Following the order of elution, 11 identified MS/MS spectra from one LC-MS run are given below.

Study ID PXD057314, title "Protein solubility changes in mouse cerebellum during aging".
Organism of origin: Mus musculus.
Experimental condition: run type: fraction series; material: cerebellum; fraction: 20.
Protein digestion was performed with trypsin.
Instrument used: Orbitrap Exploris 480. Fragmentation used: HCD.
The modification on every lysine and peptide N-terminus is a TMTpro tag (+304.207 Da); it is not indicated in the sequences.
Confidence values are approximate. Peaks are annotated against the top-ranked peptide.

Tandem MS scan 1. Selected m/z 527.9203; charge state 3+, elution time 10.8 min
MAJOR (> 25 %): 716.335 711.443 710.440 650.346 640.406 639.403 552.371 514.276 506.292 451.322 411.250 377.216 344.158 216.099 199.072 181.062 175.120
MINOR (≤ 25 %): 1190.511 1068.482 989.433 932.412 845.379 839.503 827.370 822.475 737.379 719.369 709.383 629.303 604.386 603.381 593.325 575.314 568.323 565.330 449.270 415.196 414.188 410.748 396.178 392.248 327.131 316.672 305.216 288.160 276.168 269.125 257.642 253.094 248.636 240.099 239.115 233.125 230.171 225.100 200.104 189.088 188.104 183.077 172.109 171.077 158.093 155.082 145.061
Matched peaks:
158.093 → y1-NH3+
175.120 → y1+
248.636 → y4-H2O++
257.642 → y4++
276.168 → y2+
305.216 → intact tag
377.216 → y3+
392.248 → b1+
414.188 → y7-H2O++
449.270 → b2+
506.292 → b3+
514.276 → y4+
565.330 → a4+
575.314 → b4-H2O+
593.325 → b4+
629.303 → y5+
650.346 → b5+
709.383 → a6+
716.335 → y6+
719.369 → b6-H2O+
737.379 → b6+
827.370 → y7-H2O+
845.379 → y7+
932.412 → y8+
989.433 → y9+
1068.482 → b9+
1190.511 → y12+
Candidate: SGGSGSESDHTTR, almost certain

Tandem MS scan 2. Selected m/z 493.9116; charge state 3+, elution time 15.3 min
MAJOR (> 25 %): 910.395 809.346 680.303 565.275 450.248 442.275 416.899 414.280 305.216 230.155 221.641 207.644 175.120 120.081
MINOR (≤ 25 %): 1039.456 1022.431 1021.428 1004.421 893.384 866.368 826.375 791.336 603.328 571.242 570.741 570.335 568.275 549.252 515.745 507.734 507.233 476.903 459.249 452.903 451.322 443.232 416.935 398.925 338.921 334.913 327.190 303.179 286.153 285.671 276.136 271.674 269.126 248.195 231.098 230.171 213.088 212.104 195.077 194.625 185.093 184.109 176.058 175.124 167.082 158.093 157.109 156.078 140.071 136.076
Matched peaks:
120.081 → F immonium
157.109 → y1-H2O+
158.093 → y1-NH3+
175.120 → y1+
213.088 → int. TE-H2O
221.641 → b1++
231.098 → int. TE
276.136 → int. FQ
285.671 → b2++
286.153 → y2-NH3+
303.179 → y2+
305.216 → intact tag
327.190 → b3-H2O++
414.280 → a1+
442.275 → b1+
450.248 → y3+
507.233 → b6-NH3++
507.734 → b6-NH3++ iso1
515.745 → b6++
565.275 → y4+
570.335 → b2+
680.303 → y5+
791.336 → y6-H2O+
809.346 → y6+
910.395 → y7+
1021.428 → y8-NH3+
1022.431 → y8-NH3+ iso1
Candidate: HQTEDDFQR, almost certain

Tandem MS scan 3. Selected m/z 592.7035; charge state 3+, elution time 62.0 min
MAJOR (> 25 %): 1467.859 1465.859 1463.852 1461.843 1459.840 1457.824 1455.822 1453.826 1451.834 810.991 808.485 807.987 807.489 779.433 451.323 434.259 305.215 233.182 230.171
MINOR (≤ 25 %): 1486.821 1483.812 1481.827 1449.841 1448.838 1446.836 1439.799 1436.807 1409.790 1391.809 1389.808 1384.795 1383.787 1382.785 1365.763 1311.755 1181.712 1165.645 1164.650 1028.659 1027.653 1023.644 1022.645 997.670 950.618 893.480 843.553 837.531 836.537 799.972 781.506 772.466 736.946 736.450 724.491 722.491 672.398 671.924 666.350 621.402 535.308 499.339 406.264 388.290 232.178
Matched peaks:
305.215 → intact tag
406.264 → a1+
434.259 → b1+
451.323 → y1+
499.339 → y3++
535.308 → b2+
621.402 → y5++
666.350 → b3+
671.924 → y6++
779.433 → b4+
893.480 → b5+
997.670 → y3+
Candidate: ETMLNKK, highly likely

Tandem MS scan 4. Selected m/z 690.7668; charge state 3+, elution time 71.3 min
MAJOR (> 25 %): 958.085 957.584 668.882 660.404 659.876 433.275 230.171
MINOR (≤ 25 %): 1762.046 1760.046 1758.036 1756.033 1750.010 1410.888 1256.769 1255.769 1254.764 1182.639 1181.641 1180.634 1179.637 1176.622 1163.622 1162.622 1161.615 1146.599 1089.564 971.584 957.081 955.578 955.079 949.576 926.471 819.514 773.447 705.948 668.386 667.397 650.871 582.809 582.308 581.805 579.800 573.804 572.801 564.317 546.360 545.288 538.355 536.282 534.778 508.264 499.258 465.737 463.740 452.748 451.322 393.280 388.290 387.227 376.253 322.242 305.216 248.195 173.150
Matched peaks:
305.216 → intact tag
433.275 → b1+
451.322 → y1+
538.355 → y2+
546.360 → b2+
660.404 → b3+
667.397 → y3+
705.948 → y7++
819.514 → y9++
971.584 → b6+
1410.888 → y7+
Candidate: QLNPTLKESK, almost certain

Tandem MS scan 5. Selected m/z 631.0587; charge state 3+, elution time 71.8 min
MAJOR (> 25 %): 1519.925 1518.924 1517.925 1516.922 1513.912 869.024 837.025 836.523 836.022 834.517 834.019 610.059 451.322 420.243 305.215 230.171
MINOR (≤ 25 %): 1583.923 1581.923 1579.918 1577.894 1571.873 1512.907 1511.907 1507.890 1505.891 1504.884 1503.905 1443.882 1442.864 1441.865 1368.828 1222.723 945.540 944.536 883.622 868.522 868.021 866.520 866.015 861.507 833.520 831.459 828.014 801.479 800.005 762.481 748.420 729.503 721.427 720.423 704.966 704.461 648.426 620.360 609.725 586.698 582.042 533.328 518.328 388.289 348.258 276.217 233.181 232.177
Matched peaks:
305.215 → intact tag
420.243 → b1+
451.322 → y1+
533.328 → b2+
609.725 → precursor-CH4SO+++
620.360 → b3+
720.423 → a4+
748.420 → b4+
831.459 → b5-CH4SO+
883.622 → y2+
944.536 → b6-CH4SO+
945.540 → b6-CH4SO+ iso1
Candidate: DLSQM[+15.9949]LKK, highly likely

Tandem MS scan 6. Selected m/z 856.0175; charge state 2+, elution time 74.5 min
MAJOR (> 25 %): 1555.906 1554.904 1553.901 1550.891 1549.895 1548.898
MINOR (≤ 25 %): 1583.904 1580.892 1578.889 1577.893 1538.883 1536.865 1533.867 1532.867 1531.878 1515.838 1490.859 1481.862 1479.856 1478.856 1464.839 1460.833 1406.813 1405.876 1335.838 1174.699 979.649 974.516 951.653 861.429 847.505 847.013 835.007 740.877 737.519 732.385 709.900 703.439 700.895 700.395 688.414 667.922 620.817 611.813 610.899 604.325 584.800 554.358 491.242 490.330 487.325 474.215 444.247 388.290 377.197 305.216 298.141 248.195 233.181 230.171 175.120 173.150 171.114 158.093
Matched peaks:
158.093 → y1-NH3+
175.120 → y1+
305.216 → intact tag
377.197 → y3+
474.215 → y4-NH3+
491.242 → y4+
554.358 → b4++
604.325 → y5+
610.899 → b5++
667.922 → b6++
703.439 → b7++
732.385 → y6+
737.519 → b1+
847.013 → precursor-H2O++
847.505 → precursor-NH3++
861.429 → y7+
951.653 → a3+
974.516 → y8+
979.649 → b3+
1405.876 → b7+
Candidate: KLEQLNAMR, almost certain

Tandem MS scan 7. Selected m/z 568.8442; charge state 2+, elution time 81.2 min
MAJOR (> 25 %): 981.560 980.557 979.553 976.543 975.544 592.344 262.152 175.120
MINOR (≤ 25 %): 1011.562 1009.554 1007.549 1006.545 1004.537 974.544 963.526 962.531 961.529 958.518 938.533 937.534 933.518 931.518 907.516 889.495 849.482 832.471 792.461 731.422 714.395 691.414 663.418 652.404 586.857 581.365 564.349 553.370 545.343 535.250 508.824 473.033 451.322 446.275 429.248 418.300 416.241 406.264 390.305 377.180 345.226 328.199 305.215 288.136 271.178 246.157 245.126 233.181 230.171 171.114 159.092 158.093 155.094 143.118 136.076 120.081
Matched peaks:
158.093 → y1-NH3+
159.092 → W immonium
175.120 → y1+
271.178 → y2-NH3+
305.215 → intact tag
328.199 → y3-NH3+
345.226 → y3+
406.264 → b1+
429.248 → y4-NH3+
446.275 → y4+
545.343 → y5+
564.349 → a2+
592.344 → b2+
663.418 → a3+
691.414 → b3+
714.395 → y6-NH3+
731.422 → y6+
792.461 → b4+
849.482 → b5+
Candidate: TWVTGLR, almost certain

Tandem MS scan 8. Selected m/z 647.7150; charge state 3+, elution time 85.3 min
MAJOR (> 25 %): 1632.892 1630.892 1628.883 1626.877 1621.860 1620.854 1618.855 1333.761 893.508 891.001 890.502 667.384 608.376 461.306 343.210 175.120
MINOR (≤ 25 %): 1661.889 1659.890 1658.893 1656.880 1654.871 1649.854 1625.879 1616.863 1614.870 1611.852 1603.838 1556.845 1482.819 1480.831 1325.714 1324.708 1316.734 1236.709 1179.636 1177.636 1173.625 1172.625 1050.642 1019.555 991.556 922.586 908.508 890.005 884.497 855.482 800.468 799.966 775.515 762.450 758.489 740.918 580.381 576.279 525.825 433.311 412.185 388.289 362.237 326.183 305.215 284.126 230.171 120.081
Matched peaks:
120.081 → F immonium
175.120 → y1+
284.126 → int. PGE
305.215 → intact tag
326.183 → y3-NH3+
343.210 → y3+
362.237 → b1+
412.185 → int. PGEQ
433.311 → a2+
461.306 → b2+
525.825 → y6++
580.381 → a3+
608.376 → b3+
667.384 → y9++
740.918 → y10++
758.489 → y4-NH3+
762.450 → b5+
775.515 → y4+
799.966 → b9++
800.468 → b9++ iso1
922.586 → y5+
991.556 → a7+
1019.555 → b7+
1050.642 → y6+
1236.709 → y8+
1316.734 → y9-NH3+
1333.761 → y9+
1480.831 → y10+
Candidate: GVFPGEQFKPAR, almost certain

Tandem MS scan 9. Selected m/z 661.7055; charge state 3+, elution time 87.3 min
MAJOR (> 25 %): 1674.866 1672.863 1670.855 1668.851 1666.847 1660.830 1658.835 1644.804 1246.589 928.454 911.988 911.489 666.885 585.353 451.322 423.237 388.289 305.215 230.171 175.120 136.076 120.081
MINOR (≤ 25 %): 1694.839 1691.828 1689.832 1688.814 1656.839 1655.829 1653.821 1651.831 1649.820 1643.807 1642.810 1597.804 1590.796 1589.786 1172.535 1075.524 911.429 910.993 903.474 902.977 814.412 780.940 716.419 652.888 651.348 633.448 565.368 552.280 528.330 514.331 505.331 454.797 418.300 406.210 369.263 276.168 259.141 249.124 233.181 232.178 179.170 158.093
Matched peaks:
120.081 → F immonium
136.076 → Y immonium
158.093 → y1-NH3+
175.120 → y1+
259.141 → y2-NH3+
276.168 → y2+
305.215 → intact tag
369.263 → b1++
406.210 → y3-NH3+
423.237 → y3+
454.797 → b3++
528.330 → b4++
552.280 → y4+
585.353 → b5++
651.348 → y5+
666.885 → b6++
716.419 → b7++
780.940 → b8++
814.412 → y6+
911.429 → y7-NH3+
928.454 → y7+
1075.524 → y8+
1172.535 → y9-NH3+
1246.589 → y10+
Candidate: KGNFNYVEFTR, almost certain

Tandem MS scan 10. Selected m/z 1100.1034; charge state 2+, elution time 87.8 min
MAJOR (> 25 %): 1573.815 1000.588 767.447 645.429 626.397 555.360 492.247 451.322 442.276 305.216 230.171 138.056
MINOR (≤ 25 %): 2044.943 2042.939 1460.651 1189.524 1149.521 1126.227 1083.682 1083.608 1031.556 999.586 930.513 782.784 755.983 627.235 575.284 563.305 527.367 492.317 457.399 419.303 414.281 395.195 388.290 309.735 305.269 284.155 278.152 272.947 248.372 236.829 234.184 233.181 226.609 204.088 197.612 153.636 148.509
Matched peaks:
305.216 → intact tag
414.281 → a1+
442.276 → b1+
451.322 → y1+
527.367 → a2+
555.360 → b2+
626.397 → b3+
767.447 → y5+
930.513 → y6+
1031.556 → y7+
1573.815 → y13+
Candidate: HLAPGGTMVTYGGMAK, highly likely

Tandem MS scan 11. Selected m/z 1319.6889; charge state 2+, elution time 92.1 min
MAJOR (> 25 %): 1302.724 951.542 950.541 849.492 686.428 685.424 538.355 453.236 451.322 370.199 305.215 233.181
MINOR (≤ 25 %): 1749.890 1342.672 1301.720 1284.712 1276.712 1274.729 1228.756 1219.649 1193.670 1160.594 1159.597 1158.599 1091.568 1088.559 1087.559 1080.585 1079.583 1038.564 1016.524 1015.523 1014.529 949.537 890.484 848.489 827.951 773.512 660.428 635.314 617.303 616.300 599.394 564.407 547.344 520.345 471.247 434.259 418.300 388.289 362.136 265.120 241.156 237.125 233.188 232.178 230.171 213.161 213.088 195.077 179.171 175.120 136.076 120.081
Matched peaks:
120.081 → F immonium
136.076 → Y immonium
175.120 → y1+
305.215 → intact tag
434.259 → b1+
547.344 → b2+
660.428 → b3+
890.484 → b5+
Candidate: ELIDDFIFPASNVYLQYMR, highly likely